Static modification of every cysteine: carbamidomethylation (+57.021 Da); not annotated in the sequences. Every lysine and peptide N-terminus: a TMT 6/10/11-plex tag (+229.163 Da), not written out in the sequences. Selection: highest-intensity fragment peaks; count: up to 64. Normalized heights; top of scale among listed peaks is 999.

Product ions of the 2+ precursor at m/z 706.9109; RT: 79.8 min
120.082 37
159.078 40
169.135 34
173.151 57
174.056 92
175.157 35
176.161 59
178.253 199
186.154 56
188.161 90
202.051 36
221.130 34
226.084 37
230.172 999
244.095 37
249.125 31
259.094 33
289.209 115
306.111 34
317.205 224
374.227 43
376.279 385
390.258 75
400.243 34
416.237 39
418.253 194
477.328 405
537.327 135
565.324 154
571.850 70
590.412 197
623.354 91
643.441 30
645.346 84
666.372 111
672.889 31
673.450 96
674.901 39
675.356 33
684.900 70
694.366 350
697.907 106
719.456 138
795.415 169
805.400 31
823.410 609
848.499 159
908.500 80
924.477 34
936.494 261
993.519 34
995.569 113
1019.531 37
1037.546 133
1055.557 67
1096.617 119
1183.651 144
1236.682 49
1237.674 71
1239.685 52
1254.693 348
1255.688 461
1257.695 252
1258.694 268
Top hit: STFEEITK, 99%
Theoretical neutral mass: 1411.7964 Da
Error: +7.6 ppm
Cleavages seen: 7 of 7
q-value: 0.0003
Organism: Desulfitobacterium hafniense
Peptide ends: one end was not made by the enzyme
Fragment annotation:
mz,ion
376.279,y1
477.328,y2
590.412,y3
719.456,y4
848.499,y5
995.569,y6
1096.617,y7
317.205,b1
418.253,b2
565.324,b3
694.366,b4
823.410,b5
936.494,b6
1037.546,b7
416.237,y5-NH3 2+
400.243,b2-H2O
805.400,b5-H2O
1019.531,b7-H2O
289.209,a1
390.258,a2
537.327,a3
666.372,a4
795.415,a5
908.500,a6
697.907,parent-H2O 2+
221.130,int TF-CO
249.125,int TF
259.094,int EE
120.082,immonium F
230.172,whole tag

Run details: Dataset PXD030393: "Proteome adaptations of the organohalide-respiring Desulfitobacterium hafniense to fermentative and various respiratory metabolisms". Sample organism: Desulfitobacterium hafniense DCB-2. Sample details: strain: DCB-2; material: cells; extract: OFF-Gel peptide fraction; fraction: 02. Proteins were cut into peptides with trypsin. Mass spectrometer: Orbitrap Fusion Lumos. Fragmentation method: HCD.